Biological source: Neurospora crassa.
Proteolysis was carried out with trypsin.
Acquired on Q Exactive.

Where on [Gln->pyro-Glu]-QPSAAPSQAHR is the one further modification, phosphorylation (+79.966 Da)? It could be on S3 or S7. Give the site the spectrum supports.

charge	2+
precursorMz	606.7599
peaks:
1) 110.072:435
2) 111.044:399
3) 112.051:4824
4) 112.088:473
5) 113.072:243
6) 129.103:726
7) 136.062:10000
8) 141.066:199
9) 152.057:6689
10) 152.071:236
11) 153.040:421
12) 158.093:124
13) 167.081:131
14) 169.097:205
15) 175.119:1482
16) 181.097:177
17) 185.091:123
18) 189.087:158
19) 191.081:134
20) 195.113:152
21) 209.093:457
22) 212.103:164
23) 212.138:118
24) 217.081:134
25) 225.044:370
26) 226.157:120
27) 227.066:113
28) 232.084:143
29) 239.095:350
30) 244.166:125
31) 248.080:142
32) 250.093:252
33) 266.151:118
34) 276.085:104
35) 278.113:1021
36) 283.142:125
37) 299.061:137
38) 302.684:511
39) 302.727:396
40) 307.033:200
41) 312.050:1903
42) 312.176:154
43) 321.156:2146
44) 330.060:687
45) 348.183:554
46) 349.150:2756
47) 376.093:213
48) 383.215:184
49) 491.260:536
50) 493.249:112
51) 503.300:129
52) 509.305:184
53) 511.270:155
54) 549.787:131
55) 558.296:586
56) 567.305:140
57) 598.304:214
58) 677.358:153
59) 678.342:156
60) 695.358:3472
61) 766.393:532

ion(s): y6++ at 348.183, y6 at 695.358 and y7 at 766.393 | fits: S3 | does not fit: S7. The peptide is [Gln->pyro-Glu]-QPS[Phospho]AAPSQAHR, with the modification on S3.

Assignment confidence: very strong
Peak identities:
175.119: y1
312.176: y2
383.215: y3
511.270: y4
598.304: y5
695.358: y6
348.183: y6++
766.393: y7
209.093: b2
376.093: b3
158.093: y1-NH3
677.358: y6-H2O
678.342: y6-NH3
191.081: b2-H2O
278.113: b3-H3PO4
349.150: b4-H3PO4
181.097: a2
110.072: immonium H
112.088: immonium R-NH3